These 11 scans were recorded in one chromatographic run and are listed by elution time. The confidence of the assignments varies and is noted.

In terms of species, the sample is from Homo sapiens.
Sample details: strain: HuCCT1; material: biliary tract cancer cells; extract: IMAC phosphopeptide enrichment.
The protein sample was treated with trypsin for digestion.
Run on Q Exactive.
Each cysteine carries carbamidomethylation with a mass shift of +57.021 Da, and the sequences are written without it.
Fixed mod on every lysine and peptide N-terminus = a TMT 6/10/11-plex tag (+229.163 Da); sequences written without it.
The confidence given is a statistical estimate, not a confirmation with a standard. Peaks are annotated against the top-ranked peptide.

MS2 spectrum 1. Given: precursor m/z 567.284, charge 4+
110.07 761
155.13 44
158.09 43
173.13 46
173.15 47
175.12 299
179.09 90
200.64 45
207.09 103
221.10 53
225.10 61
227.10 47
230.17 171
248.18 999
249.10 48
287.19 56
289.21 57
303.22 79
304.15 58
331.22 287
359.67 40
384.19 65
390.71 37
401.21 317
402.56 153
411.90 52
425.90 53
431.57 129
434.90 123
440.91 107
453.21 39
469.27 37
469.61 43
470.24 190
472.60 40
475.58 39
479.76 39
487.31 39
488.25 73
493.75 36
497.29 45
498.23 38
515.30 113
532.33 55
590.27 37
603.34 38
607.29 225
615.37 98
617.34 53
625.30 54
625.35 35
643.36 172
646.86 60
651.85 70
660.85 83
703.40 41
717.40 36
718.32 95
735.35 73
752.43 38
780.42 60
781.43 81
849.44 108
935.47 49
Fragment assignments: y1-NH3 at 158.09; y1 at 175.12; intact tag at 230.17; y4++ at 304.15; y2 at 331.22; y5-H2O++ at 359.67; b2-H2O at 470.24; b2 at 488.25; y4-NH3 at 590.27; y4 at 607.29; y5-H2O at 718.32; y11-H2O++ at 735.35
Sequences that fit:
  EEYQTAYRFLEEM[Oxidation]RR - high, 90%
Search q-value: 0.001
Organism: Homo sapiens

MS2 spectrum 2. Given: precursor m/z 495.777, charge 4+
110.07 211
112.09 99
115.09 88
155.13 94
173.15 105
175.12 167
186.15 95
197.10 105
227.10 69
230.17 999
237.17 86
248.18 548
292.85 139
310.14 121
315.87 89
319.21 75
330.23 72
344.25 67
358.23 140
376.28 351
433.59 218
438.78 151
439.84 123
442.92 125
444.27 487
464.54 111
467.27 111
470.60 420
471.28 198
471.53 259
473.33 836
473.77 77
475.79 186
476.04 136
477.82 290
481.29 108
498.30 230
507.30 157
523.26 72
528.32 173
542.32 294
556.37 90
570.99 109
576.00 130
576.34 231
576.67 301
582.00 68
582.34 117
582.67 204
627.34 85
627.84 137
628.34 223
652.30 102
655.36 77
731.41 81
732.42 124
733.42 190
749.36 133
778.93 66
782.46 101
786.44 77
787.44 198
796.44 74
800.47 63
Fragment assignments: imm. R-NH3 at 112.09; intact tag at 230.17; y2++ at 237.17; a1 at 330.23; b1 at 358.23; y1 at 376.28; b8+++ at 442.92; b4++ at 444.27; precursor-H3PO4++++ at 471.28; precursor-H3PO4++++ isotope at 471.53; y2 at 473.33; y7-H3PO4++ at 498.30; b6-NH3++ at 542.32; y3-H3PO4 at 556.37; b8-NH3++ at 655.36; y5-H3PO4 at 782.46
Sequences that fit:
  QKGDGRPET[Phospho]PK - very high, 99%
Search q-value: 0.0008
Organism: Homo sapiens

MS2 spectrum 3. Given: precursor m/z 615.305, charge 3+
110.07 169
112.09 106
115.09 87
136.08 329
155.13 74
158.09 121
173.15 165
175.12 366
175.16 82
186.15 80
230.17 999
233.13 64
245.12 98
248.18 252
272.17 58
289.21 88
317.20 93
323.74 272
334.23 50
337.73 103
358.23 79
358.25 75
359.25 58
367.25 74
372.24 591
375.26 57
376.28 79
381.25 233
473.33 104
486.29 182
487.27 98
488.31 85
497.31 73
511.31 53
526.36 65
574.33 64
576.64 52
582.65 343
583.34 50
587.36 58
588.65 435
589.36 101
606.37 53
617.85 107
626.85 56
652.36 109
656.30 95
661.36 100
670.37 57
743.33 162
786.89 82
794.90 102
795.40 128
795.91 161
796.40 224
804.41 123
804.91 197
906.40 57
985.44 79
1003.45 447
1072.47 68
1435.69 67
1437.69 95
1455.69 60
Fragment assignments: imm. R-NH3 at 112.09; imm. Y at 136.08; y1-NH3 at 158.09; y1 at 175.12; intact tag at 230.17; y2-NH3 at 245.12; a1 at 289.21; b1 at 317.20; b2++ at 337.73; b3-H3PO4++ at 372.24; b7-H3PO4++ at 574.33; precursor-H3PO4+++ at 582.65; b8-H3PO4++ at 617.85; y6 at 656.30; b9-H3PO4++ at 661.36; y7 at 743.33; y8 at 906.40; y9-H2O at 985.44; y9 at 1003.45; y10-H3PO4 at 1072.47
Sequences that fit:
  SKS[Phospho]PYSGSSYSR - very high, 99%
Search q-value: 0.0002
Organism: Homo sapiens

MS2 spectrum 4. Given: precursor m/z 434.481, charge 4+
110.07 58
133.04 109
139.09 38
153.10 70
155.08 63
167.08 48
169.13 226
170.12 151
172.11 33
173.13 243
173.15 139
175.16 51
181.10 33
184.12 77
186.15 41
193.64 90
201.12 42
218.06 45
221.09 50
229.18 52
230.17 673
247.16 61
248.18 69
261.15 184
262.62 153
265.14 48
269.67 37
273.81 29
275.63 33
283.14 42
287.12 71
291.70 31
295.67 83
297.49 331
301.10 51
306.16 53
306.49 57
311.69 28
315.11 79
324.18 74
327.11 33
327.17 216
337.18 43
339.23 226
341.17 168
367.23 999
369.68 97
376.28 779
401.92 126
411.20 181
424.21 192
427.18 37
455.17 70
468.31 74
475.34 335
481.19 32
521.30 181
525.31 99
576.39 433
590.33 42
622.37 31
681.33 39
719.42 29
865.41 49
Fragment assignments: imm. H at 110.07; imm. C(cam) at 133.04; int(PG) at 155.08; int(VT-CO) at 173.13; b1++ at 184.12; int(VT) at 201.12; int(GC) at 218.06; intact tag at 230.17; b3++ at 261.15; int(PGC) at 315.11; a1 at 339.23; b4++ at 341.17; b1 at 367.23; y1 at 376.28; y2 at 475.34; b3 at 521.30; y3 at 576.39; b4 at 681.33; b6-H3PO4 at 865.41
Sequences that fit:
  HPGCTT[Phospho]PVTVK - moderate, 75%
  HPGCT[Phospho]TPVTVK - very low, 25%
Organism: Homo sapiens

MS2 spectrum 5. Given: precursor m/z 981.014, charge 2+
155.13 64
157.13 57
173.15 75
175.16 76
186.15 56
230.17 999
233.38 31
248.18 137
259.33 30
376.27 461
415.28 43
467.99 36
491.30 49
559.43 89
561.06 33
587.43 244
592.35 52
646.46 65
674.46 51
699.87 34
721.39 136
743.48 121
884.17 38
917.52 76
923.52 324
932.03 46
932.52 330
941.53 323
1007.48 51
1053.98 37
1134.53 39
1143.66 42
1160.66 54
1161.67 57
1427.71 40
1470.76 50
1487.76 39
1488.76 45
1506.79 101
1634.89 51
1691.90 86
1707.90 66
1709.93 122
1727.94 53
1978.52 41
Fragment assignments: intact tag at 230.17; y1 at 376.27; y2 at 491.30; a1 at 559.43; b1 at 587.43; y3 at 592.35; a2 at 646.46; b2 at 674.46; y4 at 721.39; b3-H3PO4 at 743.48; precursor-H3PO4++ at 932.03; y7 at 1007.48; b10-H3PO4 at 1487.76; b10-H3PO4 isotope at 1488.76
Sequences that fit:
  KSS[Phospho]LGNDETDK - high, 95%
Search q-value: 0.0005
Organism: Homo sapiens

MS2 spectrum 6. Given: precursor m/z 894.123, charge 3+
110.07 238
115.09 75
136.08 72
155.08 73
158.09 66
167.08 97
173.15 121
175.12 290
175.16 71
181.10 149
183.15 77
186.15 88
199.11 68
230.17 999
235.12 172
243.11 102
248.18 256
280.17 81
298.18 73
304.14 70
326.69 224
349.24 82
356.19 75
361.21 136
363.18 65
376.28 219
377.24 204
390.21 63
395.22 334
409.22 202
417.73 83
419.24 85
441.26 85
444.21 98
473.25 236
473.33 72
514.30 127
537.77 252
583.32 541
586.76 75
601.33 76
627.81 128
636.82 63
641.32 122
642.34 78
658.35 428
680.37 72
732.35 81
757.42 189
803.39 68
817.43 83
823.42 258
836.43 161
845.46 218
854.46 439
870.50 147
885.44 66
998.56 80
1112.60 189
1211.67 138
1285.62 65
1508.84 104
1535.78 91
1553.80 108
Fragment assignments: imm. H at 110.07; y1-NH3 at 158.09; y1 at 175.12; y3++ at 181.10; int(PT) at 199.11; intact tag at 230.17; int(PH) at 235.12; int(NQ) at 243.11; int(PTV-H2O) at 280.17; int(PTV) at 298.18; a1 at 349.24; int(NQI) at 356.19; int(PHQ) at 363.18; b1 at 377.24; b5-H3PO4++ at 409.22; b6-H3PO4++ at 473.25; b2 at 514.30; b7-H3PO4++ at 537.77; b3-H3PO4 at 583.32; b7++ at 586.76; b9-H3PO4++ at 636.82; y6-NH3 at 641.32; y6 at 658.35; b4-H3PO4 at 680.37; y7 at 757.42; b5-H3PO4 at 817.43; y8 at 870.50; y9 at 998.56; y10 at 1112.60; y11 at 1211.67; y14 at 1508.84
Sequences that fit:
  FHS[Phospho]PHQEPTVVNQIVPLSGER - very high, 99%
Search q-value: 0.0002
Organism: Homo sapiens

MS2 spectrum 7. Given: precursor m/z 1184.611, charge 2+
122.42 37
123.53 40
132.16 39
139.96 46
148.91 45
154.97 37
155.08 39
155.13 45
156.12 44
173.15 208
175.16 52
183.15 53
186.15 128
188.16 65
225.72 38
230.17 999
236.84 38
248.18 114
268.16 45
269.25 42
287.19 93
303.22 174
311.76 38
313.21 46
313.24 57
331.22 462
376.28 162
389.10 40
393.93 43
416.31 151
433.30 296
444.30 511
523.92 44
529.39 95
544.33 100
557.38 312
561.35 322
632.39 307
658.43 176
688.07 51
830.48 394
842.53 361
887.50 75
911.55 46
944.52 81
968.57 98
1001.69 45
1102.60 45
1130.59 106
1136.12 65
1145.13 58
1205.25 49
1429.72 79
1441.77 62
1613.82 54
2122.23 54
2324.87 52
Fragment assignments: intact tag at 230.17; a1 at 303.22; b1 at 331.22; y1 at 376.28; a2 at 416.31; y2 at 433.30; b2 at 444.30; a3 at 529.39; y3-NH3 at 544.33; b3 at 557.38; y3 at 561.35; y4 at 632.39; b4 at 658.43; b6 at 830.48; y6 at 842.53; b7 at 887.50; y7-H3PO4 at 911.55; b8 at 944.52; y8-H3PO4 at 968.57; a10 at 1102.60; b10 at 1130.59
Sequences that fit:
  TLLTGDGGGEATGS[Phospho]PLAQGK - very high, 98%
Organism: Homo sapiens

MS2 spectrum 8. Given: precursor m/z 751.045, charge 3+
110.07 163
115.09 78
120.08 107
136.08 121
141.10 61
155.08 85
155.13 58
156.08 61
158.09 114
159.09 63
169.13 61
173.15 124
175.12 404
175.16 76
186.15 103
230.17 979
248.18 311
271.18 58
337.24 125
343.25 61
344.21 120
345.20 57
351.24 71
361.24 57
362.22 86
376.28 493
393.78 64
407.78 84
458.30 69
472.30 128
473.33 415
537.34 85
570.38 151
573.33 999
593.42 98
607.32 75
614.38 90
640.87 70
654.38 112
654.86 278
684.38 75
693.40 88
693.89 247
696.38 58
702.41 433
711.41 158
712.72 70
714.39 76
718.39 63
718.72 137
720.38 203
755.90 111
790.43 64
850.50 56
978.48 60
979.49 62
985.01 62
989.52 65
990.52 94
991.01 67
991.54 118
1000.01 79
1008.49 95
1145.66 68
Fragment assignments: imm. Y at 136.08; y1-NH3 at 158.09; y1 at 175.12; intact tag at 230.17; y2-NH3 at 271.18; b1 at 344.21; b2++ at 351.24; b3++ at 407.78; b4++ at 472.30; b6++ at 573.33; b7++ at 654.86; y7-H3PO4 at 714.39; precursor-H3PO4+++ at 718.39; precursor-H3PO4+++ isotope at 718.72; b8++ at 720.38; b9++ at 755.90; y9-H3PO4 at 1008.49; b6 at 1145.66
Sequences that fit:
  NKLESDYMAAS[Phospho]SQLR - low, 55%
  NKLESDYMAASS[Phospho]QLR - low, 45%
Organism: Homo sapiens

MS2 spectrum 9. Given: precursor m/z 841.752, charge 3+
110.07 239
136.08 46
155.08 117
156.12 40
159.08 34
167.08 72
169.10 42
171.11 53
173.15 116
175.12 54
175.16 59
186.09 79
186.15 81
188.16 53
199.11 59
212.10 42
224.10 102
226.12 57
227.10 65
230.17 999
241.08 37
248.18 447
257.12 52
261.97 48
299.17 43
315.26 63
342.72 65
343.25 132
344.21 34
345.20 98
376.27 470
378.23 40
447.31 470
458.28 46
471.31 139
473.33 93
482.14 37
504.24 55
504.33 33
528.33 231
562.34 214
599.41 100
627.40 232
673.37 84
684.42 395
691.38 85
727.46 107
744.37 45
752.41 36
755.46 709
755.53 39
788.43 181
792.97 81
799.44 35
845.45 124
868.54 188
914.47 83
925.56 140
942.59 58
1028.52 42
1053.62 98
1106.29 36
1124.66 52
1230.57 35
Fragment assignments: int(GP) at 155.08; int(AS) at 159.08; int(LG) at 171.11; int(QG) at 186.09; int(PE-CO) at 199.11; int(PE) at 227.10; intact tag at 230.17; int(GQA) at 257.12; int(LGQ) at 299.17; a1 at 315.26; b1 at 343.25; y1 at 376.27; y2 at 447.31; b2 at 471.31; b3 at 528.33; y3 at 562.34; a4 at 599.41; b4 at 627.40; y4-H2O at 673.37; b5 at 684.42; y4 at 691.38; a6 at 727.46; b6 at 755.46; y5 at 788.43; y6 at 845.45; b7 at 868.54; y7-H3PO4 at 914.47; b8 at 925.56; y8-H3PO4 at 1028.52; b9 at 1053.62; b10 at 1124.66; y10-H3PO4 at 1230.57
Sequences that fit:
  LQGVGALGQAASDNS[Phospho]GPEDAK - high, 95%

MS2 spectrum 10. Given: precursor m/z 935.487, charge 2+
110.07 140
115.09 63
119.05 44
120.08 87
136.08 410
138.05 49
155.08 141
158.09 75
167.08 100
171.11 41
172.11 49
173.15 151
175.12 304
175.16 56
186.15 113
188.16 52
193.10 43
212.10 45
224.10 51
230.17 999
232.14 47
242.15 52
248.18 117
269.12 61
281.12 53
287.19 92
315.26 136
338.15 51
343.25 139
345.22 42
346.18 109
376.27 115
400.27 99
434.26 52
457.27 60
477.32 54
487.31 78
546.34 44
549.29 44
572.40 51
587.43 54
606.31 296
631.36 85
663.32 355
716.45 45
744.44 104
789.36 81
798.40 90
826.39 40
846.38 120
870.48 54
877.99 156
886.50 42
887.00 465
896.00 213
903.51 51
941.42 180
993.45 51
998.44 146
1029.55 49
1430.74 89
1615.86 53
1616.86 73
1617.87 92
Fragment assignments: y1-NH3 at 158.09; y1 at 175.12; intact tag at 230.17; a1 at 315.26; b1 at 343.25; y3 at 345.22; b2 at 400.27; b3 at 487.31; b5 at 631.36; a6 at 716.45; b6 at 744.44; b8-H2O at 870.48; precursor-H3PO4++ at 886.50
Sequences that fit:
  LGSSGLGSASS[Phospho]IQAAVR - low, 45%
  LGSSGLGS[Phospho]ASSIQAAVR - very low, 30%
  LGSSGLGSAS[Phospho]SIQAAVR - very low, 10%
Organism: Homo sapiens

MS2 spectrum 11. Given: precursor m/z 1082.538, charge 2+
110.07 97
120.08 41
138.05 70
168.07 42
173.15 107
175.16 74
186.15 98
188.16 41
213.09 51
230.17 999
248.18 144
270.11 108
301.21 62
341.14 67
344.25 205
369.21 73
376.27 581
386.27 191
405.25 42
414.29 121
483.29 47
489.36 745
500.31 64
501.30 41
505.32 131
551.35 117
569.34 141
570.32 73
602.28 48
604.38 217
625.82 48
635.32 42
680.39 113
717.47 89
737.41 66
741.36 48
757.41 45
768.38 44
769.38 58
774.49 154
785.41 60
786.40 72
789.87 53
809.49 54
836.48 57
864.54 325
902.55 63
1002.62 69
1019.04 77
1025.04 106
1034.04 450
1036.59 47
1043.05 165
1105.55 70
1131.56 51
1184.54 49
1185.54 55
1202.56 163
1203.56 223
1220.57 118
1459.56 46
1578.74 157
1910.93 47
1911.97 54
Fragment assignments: imm. F at 120.08; intact tag at 230.17; y1 at 376.27; b1 at 386.27; b2-NH3 at 483.29; y2 at 489.36; b2 at 500.31; b3-H2O at 569.34; b3-NH3 at 570.32; y3 at 604.38; y4 at 717.47; b5-H2O at 785.41; b5-NH3 at 786.40; y5 at 864.54; y7 at 1036.59; b10-H3PO4 at 1202.56; b10-H3PO4 isotope at 1203.56
Sequences that fit:
  RNSSEASS[Phospho]GDFLDLK - low, 45%
  RNSSEAS[Phospho]SGDFLDLK - very low, 35%
  RNSS[Phospho]EASSGDFLDLK - very low, 15%
  RNS[Phospho]SEASSGDFLDLK - very low, 5%
Organism: Homo sapiens